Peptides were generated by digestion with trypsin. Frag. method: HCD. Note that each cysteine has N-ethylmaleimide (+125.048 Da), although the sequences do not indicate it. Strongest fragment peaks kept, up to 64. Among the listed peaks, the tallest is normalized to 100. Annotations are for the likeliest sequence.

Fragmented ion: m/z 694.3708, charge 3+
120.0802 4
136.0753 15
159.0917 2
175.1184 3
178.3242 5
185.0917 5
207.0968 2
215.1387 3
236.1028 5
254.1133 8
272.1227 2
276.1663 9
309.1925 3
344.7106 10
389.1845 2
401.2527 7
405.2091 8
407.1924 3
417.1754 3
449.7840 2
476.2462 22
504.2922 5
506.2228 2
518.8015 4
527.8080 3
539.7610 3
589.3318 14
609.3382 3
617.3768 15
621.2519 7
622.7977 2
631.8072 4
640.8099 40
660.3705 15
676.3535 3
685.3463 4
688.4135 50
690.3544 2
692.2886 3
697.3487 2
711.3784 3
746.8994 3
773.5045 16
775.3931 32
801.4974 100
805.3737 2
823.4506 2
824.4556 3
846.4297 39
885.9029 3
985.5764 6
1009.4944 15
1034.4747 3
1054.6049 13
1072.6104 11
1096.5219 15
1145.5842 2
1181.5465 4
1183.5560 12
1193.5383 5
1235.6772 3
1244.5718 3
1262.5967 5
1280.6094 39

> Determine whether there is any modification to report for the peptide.
Negative.

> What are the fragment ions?
y1 175.1184, y2 276.1663, y3 405.2091, y4 476.2462, y5 589.3318, y6 660.3705, y7 775.3931, y8 846.4297, y9 1009.4944, y10 1096.5219, y11 1183.5560, y12 1280.6094, y12²⁺ 640.8099, y13²⁺ 697.3487, b4 504.2922, b5 617.3768, b5²⁺ 309.1925, b6 688.4135, b6²⁺ 344.7106, b7 801.4974, b7²⁺ 401.2527, b9 985.5764, b10 1072.6104, b11 1235.6772, b13²⁺ 711.3784, b14²⁺ 746.8994, y10-H2O²⁺ 539.7610, y12-H2O 1262.5967, y12-H2O²⁺ 631.8072, b10-H2O 1054.6049, b10-H2O²⁺ 527.8080, b11-H2O²⁺ 609.3382, a7 773.5045, internal PS 185.0917, internal PSS-H2O 254.1133, internal PSS 272.1227, internal PSSYA 506.2228, internal PSSYAD 621.2519, imm F 120.0802, imm Y 136.0753

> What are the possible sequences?
1) RSFLIALPSSYADALAETR | firm

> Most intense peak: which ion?
The peak at m/z 801.4974 is assigned to b7, which represents the first 7 residues (RSFLIAL), charge 1+.

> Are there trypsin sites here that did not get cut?
Missed after R1; count 1.

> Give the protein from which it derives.
Uncharacterized protein (AAT19DRAFT_13590, A0A2T0AC19, Rhodotorula toruloides), residues 35 to 53.

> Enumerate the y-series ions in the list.
y1, y2, y3, y4, y5, y6, y7, y8, y9, y10, y11, y12 and y13.